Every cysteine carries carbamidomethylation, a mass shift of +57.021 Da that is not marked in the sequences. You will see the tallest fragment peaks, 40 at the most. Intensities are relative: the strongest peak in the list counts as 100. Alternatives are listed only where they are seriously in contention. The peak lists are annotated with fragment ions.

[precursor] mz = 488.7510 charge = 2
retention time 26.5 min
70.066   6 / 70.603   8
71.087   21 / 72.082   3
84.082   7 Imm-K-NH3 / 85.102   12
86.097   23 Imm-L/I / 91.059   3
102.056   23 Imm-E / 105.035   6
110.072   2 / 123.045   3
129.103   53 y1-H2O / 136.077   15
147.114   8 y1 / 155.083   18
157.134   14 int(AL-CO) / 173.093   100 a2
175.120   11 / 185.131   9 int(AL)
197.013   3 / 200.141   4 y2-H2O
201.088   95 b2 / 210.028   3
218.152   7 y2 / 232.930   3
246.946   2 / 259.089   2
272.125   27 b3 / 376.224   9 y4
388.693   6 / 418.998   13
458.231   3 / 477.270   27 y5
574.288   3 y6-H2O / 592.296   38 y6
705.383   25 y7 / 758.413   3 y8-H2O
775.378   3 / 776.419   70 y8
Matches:
* AEALDTGTAK (prob. 0.99)
Modified residues: none
Calculated monoisotopic mass: 975.4873 Da
Precursor error: +0.2 ppm
Intensity explained: 79%
Bond coverage: 7 of 9
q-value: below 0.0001
Observed mass: 975.487 Da

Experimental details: Digested with trypsin. Spectra were acquired on Q Exactive.